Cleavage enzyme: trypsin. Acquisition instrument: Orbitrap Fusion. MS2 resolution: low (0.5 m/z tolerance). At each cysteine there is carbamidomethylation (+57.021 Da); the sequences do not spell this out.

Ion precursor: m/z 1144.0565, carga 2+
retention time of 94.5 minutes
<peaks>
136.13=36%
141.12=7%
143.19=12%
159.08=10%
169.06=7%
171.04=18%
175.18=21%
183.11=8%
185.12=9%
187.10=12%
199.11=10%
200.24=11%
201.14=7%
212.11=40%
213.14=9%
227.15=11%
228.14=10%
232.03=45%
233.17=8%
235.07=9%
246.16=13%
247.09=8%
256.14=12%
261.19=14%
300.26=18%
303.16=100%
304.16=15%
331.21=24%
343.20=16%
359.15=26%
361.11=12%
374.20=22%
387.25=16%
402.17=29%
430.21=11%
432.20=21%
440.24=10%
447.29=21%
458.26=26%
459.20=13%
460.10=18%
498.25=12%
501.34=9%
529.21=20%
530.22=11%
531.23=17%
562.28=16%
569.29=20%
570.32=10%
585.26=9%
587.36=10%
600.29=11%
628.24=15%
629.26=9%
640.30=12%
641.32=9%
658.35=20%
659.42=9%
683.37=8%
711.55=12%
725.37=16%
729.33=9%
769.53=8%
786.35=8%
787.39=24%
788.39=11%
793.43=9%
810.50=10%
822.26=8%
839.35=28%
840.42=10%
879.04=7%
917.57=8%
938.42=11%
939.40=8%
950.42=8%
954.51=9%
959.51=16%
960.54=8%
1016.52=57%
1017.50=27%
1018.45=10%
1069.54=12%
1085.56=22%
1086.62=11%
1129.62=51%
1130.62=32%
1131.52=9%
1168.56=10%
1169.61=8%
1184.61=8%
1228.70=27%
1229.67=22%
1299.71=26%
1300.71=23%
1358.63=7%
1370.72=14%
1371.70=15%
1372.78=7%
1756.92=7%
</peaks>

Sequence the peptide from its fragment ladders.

The precursor ion (m/z 1144.0565, charge 2+) has a neutral mass of 2286.098 Da.

Reading from the C-terminal end, the y series starts at water plus a proton (19.018):
y1 175.18: +156.16 = R
y2 246.16: +70.98 = A
y3 359.15: +112.99 = L/I
y4 458.26: +99.11 = V
y5 587.36: +129.10 = E
y6 658.35: +70.99 = A
y7 787.39: +129.04 = E
y9 959.51: +172.12 = possibly A + T, or D + G
y10 1016.52: +57.01 = G
y11 1129.62: +113.10 = L/I
y12 1228.70: +99.08 = V
y13 1299.71: +71.01 = A
y14 1370.72: +71.01 = A
y ion 1756.92: +386.20 = an open gap
Delta mass, final y ion to intact peptide (MH+): 530.19 = an open gap

b series from the N-terminal end, starting value H+ (1.007):
b2 232.03: +231.02 = possibly A + C(+57.02)
b3 303.16: +71.13 = A
b4 402.17: +99.01 = V
b5 531.23: +129.06 = E
b6 628.24: +97.01 = P
b7 729.33: +101.09 = T
b8 786.35: +57.02 = G

Across the two ladders, b 786.35 to the complement of y 1370.72: 131.04 = M

Reading, N- to C-terminus: (231.02 Da)AVEPTGMAAVLG(172.12 Da)EAEVLAR (unresolved stretches are given as masses). Mass does not tell L from I, so L stands for either.

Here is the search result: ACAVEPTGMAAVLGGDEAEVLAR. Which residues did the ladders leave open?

231.02: AC(cam), 231.068 by calculation
172.12: GD, 172.048 by calculation
Whole peptide: calculated 2286.098 Da, measured 2286.098.

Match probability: 99%
Fragment ions:
ion	m/z
b3	303.16
y10	1016.52
y11	1129.62
b2	232.03
y11 isotope	1130.62
b4	402.17
y12	1228.70
y10 isotope	1017.50
y13	1299.71
y4	458.26
y3	359.15
y7	787.39
y13 isotope	1300.71
a4	374.20
y12 isotope	1229.67
y1	175.18
y6	658.35
b5	531.23
y9	959.51
b6	628.24
y14	1370.72
y2	246.16
y7 isotope	788.39
a6	600.29
y4-H2O	440.24
y5	587.36
y6 isotope	659.42
b7	729.33
y9 isotope	960.54
b8	786.35
y7-H2O	769.53
y18	1756.92
y18(2+)	879.04